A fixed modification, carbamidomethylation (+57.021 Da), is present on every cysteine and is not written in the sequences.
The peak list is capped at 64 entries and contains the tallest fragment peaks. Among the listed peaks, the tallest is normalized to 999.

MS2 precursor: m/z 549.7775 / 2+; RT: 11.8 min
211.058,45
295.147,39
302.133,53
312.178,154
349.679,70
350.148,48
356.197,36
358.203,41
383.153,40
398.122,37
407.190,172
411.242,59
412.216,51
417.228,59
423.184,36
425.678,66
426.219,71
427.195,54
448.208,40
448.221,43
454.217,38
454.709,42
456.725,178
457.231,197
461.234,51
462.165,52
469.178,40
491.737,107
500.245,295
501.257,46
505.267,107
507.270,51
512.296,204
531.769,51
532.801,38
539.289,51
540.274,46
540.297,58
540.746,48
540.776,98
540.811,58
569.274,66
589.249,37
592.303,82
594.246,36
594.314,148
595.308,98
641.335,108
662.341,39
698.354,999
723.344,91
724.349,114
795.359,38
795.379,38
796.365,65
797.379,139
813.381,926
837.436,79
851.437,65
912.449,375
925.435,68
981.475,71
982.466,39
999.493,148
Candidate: VSVN(deam)GETVHR - secure
Mods: deamidation on N4; Calculated monoisotopic mass: 1097.5465 Da; Precursor mass error: -5.5 ppm; Cleavages seen: 8 of 9; Protein match: LIM and calponin homology domains-containing protein 1 (LIMCH1, Q9UPQ0); Position in protein: 560-569; Observed mass: 1097.540 Da
What each peak is:
698.354,y6
813.381,y7
912.449,y8
500.245,y9(2+)
512.296,y4
457.231,y8(2+) M+1
456.725,y8(2+)
407.190,y7(2+)
312.178,y2
999.493,y9
641.335,y5
491.737,y9-17(2+)
540.776,precursor-18(2+)
981.475,y9-18
349.679,y6(2+)
796.365,y7-17
411.242,y3
302.133,int. SVN(deam)
448.221,y8-17(2+)
295.147,y2-17
982.466,y9-17
454.217,b9-17(2+)
795.379,y7-18

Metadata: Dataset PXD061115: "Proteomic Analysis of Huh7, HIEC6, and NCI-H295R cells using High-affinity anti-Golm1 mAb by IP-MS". Sample organism: Homo sapiens. The sample: strain: NCI-H295R; treatment: control IgG pull-down; extract: immunoprecipitation. enzyme=trypsin. Measured on Bruker Daltonics timsTOF series.